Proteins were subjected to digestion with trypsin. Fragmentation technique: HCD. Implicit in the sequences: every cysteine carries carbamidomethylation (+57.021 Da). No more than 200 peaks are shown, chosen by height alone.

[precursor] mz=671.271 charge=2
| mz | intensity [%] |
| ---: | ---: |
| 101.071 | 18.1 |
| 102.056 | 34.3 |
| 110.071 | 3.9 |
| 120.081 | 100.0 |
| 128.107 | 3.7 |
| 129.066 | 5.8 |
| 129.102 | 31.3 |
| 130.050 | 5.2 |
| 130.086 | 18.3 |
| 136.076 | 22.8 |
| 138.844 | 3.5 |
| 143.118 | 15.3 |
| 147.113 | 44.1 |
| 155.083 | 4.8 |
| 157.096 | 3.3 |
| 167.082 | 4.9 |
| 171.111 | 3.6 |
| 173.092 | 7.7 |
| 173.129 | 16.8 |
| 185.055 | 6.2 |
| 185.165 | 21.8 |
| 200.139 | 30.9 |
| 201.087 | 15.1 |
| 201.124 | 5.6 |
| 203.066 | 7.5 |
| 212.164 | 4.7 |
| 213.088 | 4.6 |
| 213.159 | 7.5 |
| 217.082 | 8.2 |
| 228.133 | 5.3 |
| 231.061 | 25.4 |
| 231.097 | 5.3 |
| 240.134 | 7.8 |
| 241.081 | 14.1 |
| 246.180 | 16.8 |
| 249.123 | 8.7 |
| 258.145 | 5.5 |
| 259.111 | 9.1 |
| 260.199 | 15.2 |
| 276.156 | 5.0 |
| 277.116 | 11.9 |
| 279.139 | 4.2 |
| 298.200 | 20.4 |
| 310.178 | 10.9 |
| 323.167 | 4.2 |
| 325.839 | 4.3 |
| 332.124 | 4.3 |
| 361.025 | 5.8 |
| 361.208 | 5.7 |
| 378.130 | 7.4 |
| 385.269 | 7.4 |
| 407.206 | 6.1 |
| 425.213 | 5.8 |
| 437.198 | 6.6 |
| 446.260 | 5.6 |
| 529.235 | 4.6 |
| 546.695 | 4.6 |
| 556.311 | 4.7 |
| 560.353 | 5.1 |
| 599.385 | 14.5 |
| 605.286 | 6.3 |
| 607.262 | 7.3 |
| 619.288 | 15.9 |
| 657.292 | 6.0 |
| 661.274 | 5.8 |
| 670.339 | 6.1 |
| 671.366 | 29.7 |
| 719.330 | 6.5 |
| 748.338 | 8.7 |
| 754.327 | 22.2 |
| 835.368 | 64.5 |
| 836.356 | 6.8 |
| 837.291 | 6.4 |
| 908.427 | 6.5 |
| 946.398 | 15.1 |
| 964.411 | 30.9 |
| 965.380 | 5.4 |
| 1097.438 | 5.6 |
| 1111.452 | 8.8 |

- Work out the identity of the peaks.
  147.11 (y1 +K) | 246.18 (y2 +V) | 361.21 (y3 +D) | 619.29 (y5 +EE) | 748.34 (y6 +E) | 835.37 (y7 +S) | 964.41 (y8 +E) | 231.06 (b2 +DD) | 378.13 (b3 +F) | 129.10 (y1-H2O) | 130.09 (y1-NH3) | 946.40 (y8-H2O) | 203.07 (a2) | 102.06 (Imm-E) | 120.08 (Imm-F)

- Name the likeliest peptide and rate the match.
  DDFESEEEDVK
Estimated probability: 0.99